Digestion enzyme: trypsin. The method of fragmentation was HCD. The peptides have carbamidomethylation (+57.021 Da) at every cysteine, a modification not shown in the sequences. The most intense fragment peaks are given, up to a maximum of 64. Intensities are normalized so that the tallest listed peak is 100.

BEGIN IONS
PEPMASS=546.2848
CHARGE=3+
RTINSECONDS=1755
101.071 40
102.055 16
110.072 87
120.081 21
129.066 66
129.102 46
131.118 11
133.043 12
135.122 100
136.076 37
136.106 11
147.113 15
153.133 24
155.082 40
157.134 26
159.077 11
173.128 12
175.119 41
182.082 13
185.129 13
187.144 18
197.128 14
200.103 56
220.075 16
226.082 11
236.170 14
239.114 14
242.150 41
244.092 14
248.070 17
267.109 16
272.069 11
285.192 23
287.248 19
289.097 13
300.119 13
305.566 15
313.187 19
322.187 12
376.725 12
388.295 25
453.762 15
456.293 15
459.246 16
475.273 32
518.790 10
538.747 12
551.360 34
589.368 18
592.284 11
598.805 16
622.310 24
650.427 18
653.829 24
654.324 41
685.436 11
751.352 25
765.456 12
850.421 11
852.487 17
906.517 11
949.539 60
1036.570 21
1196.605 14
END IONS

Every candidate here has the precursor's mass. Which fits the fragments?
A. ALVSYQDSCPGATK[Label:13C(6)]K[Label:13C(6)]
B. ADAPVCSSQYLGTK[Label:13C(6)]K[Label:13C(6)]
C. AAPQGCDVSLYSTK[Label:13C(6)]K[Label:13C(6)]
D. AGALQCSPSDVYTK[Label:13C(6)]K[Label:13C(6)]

The answer is D.

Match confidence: 99%
Peak annotations: [(135.12, "y1-H2O"), (129.07, "b2"), (949.54, "y8"), (200.10, "b3"), (242.15, "int(GAL)"), (654.32, "y11-NH3 2+"), (101.07, "a2"), (136.08, "imm Y"), (551.36, "y4"), (475.27, "y8 2+"), (388.30, "y3"), (153.13, "y1"), (653.83, "y11-H2O 2+"), (285.19, "a4"), (1036.57, "y9"), (313.19, "b4"), (287.25, "y2"), (650.43, "y5"), (852.49, "y7"), (598.81, "y10 2+"), (1196.61, "y10"), (300.12, "int(PSD)"), (765.46, "y6"), (133.04, "imm C(cam)"), (136.11, "y1-NH3"), (518.79, "y9 2+")]